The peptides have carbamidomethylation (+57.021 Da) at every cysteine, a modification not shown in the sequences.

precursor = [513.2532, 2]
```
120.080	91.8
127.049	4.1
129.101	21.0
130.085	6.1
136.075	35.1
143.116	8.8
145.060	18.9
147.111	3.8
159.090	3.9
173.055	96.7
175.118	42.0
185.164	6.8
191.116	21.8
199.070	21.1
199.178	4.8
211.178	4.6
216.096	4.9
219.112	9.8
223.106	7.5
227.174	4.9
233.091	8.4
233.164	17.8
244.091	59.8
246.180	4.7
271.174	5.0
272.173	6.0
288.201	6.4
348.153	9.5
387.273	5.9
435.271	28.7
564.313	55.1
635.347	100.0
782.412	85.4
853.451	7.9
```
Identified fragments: {"175.118": "y_1 +R", "288.201": "y_2 +L", "435.271": "y_3 +F", "564.313": "y_4 +E", "635.347": "y_5 +A", "782.412": "y_6 +F", "853.451": "y_7 +A", "173.055": "b_2 +DG", "244.091": "b_3 +A", "271.174": "y_2-NH3", "145.060": "a_2", "216.096": "a_3", "191.116": "int. AF-CO", "219.112": "int. AF", "348.153": "int. FAE", "120.080": "imm. F"}
What it could be:
#1 DGAFAEFLR [99%]
Elemental formula: C47H68N12O14
Calculated mass: 1024.4978 Da
Mass error: -5.8 ppm
Observed mass: 1024.492 Da
Order not fixed by the main ion series: D1-G2

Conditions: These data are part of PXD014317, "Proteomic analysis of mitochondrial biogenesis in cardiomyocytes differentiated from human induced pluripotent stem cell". Species listed for the study: Homo sapiens and Mus musculus. Recorded for this sample: material: iPSC-derived cardiomyocytes; time: day 115 of differentiation; extract: mitochondria-enriched protein extract. Enzyme: trypsin. MS/MS acquired on Q Exactive.